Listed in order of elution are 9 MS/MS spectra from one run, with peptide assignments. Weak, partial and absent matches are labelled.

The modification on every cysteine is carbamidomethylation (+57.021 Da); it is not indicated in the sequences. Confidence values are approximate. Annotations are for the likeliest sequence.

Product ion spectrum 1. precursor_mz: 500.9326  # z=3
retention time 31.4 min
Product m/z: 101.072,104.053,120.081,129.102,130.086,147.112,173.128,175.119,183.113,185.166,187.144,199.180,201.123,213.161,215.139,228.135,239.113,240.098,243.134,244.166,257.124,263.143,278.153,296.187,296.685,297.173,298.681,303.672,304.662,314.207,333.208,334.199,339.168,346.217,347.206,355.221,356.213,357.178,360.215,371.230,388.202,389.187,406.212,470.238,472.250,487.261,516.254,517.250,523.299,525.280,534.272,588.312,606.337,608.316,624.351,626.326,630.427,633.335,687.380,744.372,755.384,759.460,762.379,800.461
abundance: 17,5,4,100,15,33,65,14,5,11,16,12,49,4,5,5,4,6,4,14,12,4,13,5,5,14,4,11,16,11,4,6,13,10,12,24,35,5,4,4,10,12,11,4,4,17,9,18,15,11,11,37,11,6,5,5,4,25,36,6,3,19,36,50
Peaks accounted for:
m/z 147.11: y1 +K
m/z 278.15: y2 +M
m/z 406.21: y3 +Q
m/z 534.27: y4 +Q
m/z 633.34: y5 +V
m/z 762.38: y6 +E
m/z 525.28: b4
m/z 263.14: b4²⁺
m/z 626.33: b5 +T
m/z 129.10: y1-H2O
m/z 130.09: y1-NH3
m/z 388.20: y3-H2O
m/z 389.19: y3-NH3
m/z 517.25: y4-NH3
m/z 744.37: y6-H2O
m/z 608.32: b5-H2O
m/z 304.66: b5-H2O²⁺
m/z 339.17: EVQ-H2O internal
m/z 357.18: EVQ internal
m/z 101.07: imm(Q)
m/z 104.05: imm(M)
Likeliest peptide: [Formyl]-RKPDTIEVQQMK (prob. 55%)

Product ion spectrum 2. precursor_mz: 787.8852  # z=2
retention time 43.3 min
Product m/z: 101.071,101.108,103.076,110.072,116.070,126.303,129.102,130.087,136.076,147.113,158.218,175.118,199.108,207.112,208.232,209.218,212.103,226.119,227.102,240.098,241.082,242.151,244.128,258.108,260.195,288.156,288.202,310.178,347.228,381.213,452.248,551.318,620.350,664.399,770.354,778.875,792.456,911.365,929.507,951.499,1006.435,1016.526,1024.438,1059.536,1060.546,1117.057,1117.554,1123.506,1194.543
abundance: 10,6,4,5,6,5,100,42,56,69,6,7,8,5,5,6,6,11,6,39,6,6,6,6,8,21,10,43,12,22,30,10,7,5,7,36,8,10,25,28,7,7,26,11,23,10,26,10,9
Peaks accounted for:
m/z 147.11: y1 +K
m/z 310.18: y2 +Y
m/z 381.21: y3 +A
m/z 452.25: y4 +A
m/z 551.32: y5 +V
m/z 664.40: y6 +L
m/z 792.46: y7 +Q
m/z 929.51: y8 +H
m/z 1060.55: y9 +M
m/z 258.11: b2 +[Acetyl]-TN
m/z 911.37: b7
m/z 1024.44: b8 +L
m/z 1123.51: b9 +V
m/z 1194.54: b10 +A
m/z 129.10: y1-H2O
m/z 130.09: y1-NH3
m/z 240.10: b2-H2O
m/z 241.08: b2-NH3
m/z 1006.44: b8-H2O
m/z 116.07: a1
m/z 778.88: precursor-H2O²⁺
m/z 101.07: imm(Q)
m/z 101.11: imm(K)
m/z 110.07: imm(H)
m/z 136.08: imm(Y)
Likeliest peptide: [Acetyl]-TNEQMHQLVAAYK (prob. 90%)
Modifications: acetylation on the N-terminus
Calculated mass: 1573.7559 Da
Precursor error: -0.0 ppm
Share of listed intensity explained: 73%
Bond coverage: 10 of 12
Source protein: Annexin A6 (ANXA6, P08133)
Species: Homo sapiens
Residues the ladder does not order: T1-N2, E3-Q4

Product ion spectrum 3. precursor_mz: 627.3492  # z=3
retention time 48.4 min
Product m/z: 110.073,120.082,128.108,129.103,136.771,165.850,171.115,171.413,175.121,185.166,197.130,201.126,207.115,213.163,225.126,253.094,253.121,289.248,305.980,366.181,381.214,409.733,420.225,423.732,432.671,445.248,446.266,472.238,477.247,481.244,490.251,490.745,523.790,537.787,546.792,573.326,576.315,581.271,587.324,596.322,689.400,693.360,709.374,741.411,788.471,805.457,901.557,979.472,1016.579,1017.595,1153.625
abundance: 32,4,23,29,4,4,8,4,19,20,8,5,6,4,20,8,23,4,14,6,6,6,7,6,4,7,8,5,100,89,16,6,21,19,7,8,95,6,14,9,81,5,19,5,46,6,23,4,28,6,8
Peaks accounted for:
m/z 175.12: y1 +R
m/z 420.23: y4 +GST
m/z 477.25: y5 +G
m/z 576.32: y6 +V
m/z 689.40: y7 +L
m/z 788.47: y8 +V
m/z 901.56: y9 +I
m/z 1016.58: y10 +D
m/z 1153.63: y11 +H
m/z 741.41: y14²⁺ +SQI
m/z 805.46: y15²⁺ +K
m/z 490.25: b8²⁺
m/z 546.79: b9²⁺ +I
m/z 596.32: b10²⁺ +V
m/z 253.12: b2-H2O
m/z 381.21: b3-H2O
m/z 423.73: b7-H2O²⁺
m/z 481.24: b8-H2O²⁺
m/z 537.79: b9-H2O²⁺
m/z 587.32: b10-H2O²⁺
m/z 128.11: a1
m/z 185.17: IV-CO internal
m/z 213.16: IV internal
m/z 253.09: HD internal
m/z 366.18: IHD internal
m/z 110.07: imm(H)
Likeliest peptide: [Acetyl]-LDKSQIHDIVLVGGSTR (prob. 75%)

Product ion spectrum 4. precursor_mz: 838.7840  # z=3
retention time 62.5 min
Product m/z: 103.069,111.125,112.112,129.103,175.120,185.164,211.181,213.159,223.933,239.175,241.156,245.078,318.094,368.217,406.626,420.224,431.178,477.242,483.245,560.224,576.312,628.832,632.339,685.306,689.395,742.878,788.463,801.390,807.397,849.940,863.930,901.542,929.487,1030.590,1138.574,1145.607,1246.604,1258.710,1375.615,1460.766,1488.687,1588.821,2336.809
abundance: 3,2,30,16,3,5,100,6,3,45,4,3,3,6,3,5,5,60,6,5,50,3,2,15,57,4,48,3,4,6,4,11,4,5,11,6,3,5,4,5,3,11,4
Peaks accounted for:
m/z 175.12: y1 +R
m/z 420.22: y4 +GST
m/z 477.24: y5 +G
m/z 576.31: y6 +V
m/z 689.40: y7 +L
m/z 788.46: y8 +V
m/z 901.54: y9 +I
m/z 1030.59: y10 +E
m/z 1145.61: y11 +D
m/z 1258.71: y12 +I
m/z 1460.77: y14 +SD
m/z 1138.57: y21²⁺
m/z 239.18: b2 +[Delta:H(2)C(2)]-VL
m/z 368.22: b3 +E
m/z 483.25: b4 +D
m/z 685.31: b6 +SD
m/z 628.83: b11²⁺
m/z 742.88: b13²⁺ +ID
m/z 807.40: b14²⁺ +E
m/z 863.93: b15²⁺ +I
m/z 211.18: a2
m/z 185.16: IV-CO internal
m/z 213.16: IV internal
m/z 245.08: ED internal
m/z 318.09: DSD internal
m/z 431.18: DSDL internal
Likeliest peptide: [Delta:H(2)C(2)]-VLEDSDLKKSDIDEIVLVGGSTR (prob. 90%)
Modifications: an acetaldehyde adduct on the N-terminus
Calculated mass: 2513.3225 Da
Precursor error: +3.1 ppm
Share of listed intensity explained: 82%
Bond coverage: 15 of 22
Source protein: Endoplasmic reticulum chaperone BiP (HSPA5, P11021)
Species: Homo sapiens
Residues the ladder does not order: V1-L2, S5-D6, L7-K9, S10-D11, G20-T22

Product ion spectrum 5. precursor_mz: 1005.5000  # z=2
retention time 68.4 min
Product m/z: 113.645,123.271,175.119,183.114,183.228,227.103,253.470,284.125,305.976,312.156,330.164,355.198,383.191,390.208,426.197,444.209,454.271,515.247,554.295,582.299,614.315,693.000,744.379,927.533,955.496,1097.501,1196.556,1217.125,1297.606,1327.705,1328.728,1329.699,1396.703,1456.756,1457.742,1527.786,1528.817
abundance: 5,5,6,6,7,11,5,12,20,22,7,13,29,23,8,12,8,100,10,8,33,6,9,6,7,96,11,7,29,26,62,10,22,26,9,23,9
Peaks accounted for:
m/z 175.12: y1 +R
m/z 390.21: y3 +SQ
m/z 1097.50: y9
m/z 1196.56: y10 +V
m/z 1297.61: y11 +T
m/z 1396.70: y12 +V
m/z 330.16: b3 +[Formyl]-TVT
m/z 444.21: b4 +N
m/z 515.25: b5 +A
m/z 614.32: b6 +V
m/z 312.16: b3-H2O
m/z 426.20: b4-H2O
Likeliest peptide: [Formyl]-TVTNAVVTVPAYFNDSQR (prob. 90%)
Modifications: formylation on the N-terminus
Calculated mass: 2008.9854 Da
Precursor error: +0.0 ppm
Share of listed intensity explained: 52%
Bond coverage: 9 of 17
Source protein: Heat shock cognate 71 kDa protein (HSPA8, P11142)
Species: Homo sapiens
Residues the ladder does not order: T1-T3, P10-D15, S16-Q17

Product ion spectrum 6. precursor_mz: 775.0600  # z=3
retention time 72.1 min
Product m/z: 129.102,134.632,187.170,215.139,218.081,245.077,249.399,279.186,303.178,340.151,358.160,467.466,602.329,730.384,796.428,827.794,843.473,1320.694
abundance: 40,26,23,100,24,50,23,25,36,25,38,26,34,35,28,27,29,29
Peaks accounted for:
m/z 303.18: y2 +QR
m/z 602.33: y5 +GLE
m/z 730.38: y6 +Q
m/z 843.47: y7 +I
m/z 1320.69: y11
m/z 796.43: y14²⁺ +ASL
m/z 358.16: b3 +ELD
m/z 340.15: b3-H2O
m/z 215.14: a2
m/z 245.08: DE internal
Likeliest peptide: ELDELMASLSDFKIQGLEQR with an M+1 precursor (prob. 90%)
Modifications: none
Calculated mass: 2321.1573 Da
Share of listed intensity explained: 65%
Bond coverage: 7 of 19
Source protein: Paxillin (PXN, P49023)
Species: Homo sapiens
Residues the ladder does not order: E1-D3, E4-M6, A7-L9, S10-K13, G16-E18, Q19-R20

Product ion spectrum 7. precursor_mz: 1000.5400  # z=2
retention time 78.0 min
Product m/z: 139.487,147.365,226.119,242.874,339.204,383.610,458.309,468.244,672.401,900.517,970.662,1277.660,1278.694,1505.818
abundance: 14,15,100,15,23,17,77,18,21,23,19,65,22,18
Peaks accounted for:
m/z 458.31: y4
m/z 672.40: y6 +VN[Deamidated]
m/z 900.52: y8 +ID
m/z 1277.66: y11 +TFE
m/z 226.12: PQ internal
m/z 339.20: PQI internal
m/z 468.24: PQIE internal
Likeliest peptide: GVPQIEVTFEIDVN[Deamidated]GILR (prob. 60%)

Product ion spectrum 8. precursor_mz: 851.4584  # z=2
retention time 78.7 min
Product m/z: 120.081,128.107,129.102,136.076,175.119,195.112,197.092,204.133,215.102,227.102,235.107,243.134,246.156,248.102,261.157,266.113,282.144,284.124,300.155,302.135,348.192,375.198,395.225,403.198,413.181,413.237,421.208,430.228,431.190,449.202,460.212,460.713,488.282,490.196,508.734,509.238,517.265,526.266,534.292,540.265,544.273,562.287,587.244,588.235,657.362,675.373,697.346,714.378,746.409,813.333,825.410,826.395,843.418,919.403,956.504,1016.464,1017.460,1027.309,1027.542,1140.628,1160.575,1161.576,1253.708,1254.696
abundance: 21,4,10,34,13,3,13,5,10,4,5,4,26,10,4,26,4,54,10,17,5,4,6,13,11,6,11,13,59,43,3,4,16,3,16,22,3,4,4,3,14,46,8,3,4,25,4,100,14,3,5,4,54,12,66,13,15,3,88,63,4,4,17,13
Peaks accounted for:
m/z 175.12: y1 +R
m/z 246.16: y2 +A
m/z 375.20: y3 +E
m/z 488.28: y4 +L
m/z 714.38: y6 +PE
m/z 843.42: y7 +E
m/z 956.50: y8 +L
m/z 1027.54: y9 +A
m/z 1140.63: y10 +L
m/z 1253.71: y11 +L
m/z 215.10: b2 +[Acetyl]-AT
m/z 302.14: b3 +S
m/z 449.20: b4 +F
m/z 562.29: b5 +L
m/z 675.37: b6 +L
m/z 746.41: b7 +A
m/z 697.35: y6-NH3
m/z 825.41: y7-H2O
m/z 826.40: y7-NH3
m/z 197.09: b2-H2O
m/z 284.12: b3-H2O
m/z 431.19: b4-H2O
m/z 544.27: b5-H2O
m/z 657.36: b6-H2O
m/z 421.21: a4
m/z 534.29: a5
m/z 227.10: EP internal
m/z 235.11: SF internal
m/z 243.13: LE internal
m/z 261.16: FL internal
m/z 348.19: SFL internal
m/z 540.27: PELEA internal
m/z 120.08: imm(F)
Likeliest peptide: [Acetyl]-ATSFLLALEPELEAR (prob. 90%)
Modifications: acetylation on the N-terminus
Calculated mass: 1700.8985 Da
Precursor error: +2.2 ppm
Share of listed intensity explained: 74%
Bond coverage: 12 of 14
Source protein: Dolichyl-diphosphooligosaccharide--protein glycosyltransferase subunit 1 (RPN1, P04843)
Species: Homo sapiens
Residues the ladder does not order: A1-T2, P10-E11

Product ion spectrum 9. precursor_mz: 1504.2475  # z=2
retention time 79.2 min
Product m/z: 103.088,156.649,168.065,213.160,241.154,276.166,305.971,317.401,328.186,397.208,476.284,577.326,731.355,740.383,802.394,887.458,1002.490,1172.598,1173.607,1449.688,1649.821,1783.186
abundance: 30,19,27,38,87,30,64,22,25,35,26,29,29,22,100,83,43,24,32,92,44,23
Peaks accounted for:
m/z 276.17: y2 +TR
m/z 476.28: y4 +SI
m/z 577.33: y5 +T
m/z 740.38: y6 +Y
m/z 887.46: y7 +F
m/z 1002.49: y8 +D
m/z 1172.60: y10 +GI
m/z 241.15: b2 +[Delta:H(2)C(2)]-TL
m/z 328.19: b3 +S
m/z 731.36: b7
m/z 802.39: b8 +A
m/z 397.21: b4-H2O
m/z 213.16: a2
m/z 1173.61: y10 isotope
Likeliest peptide: [Delta:H(2)C(2)]-TLSSSTQASLEIDSLFEGIDFYTSITR (prob. 40%)

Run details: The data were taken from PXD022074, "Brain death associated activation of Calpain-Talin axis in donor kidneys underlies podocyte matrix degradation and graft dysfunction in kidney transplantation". The sample was prepared from Homo sapiens. Sample conditions: run type: fraction series; material: kidney cortex biopsy, pooled; fraction: gel slice 10. The proteins were cleaved with trypsin. Source instrument: Q Exactive HF.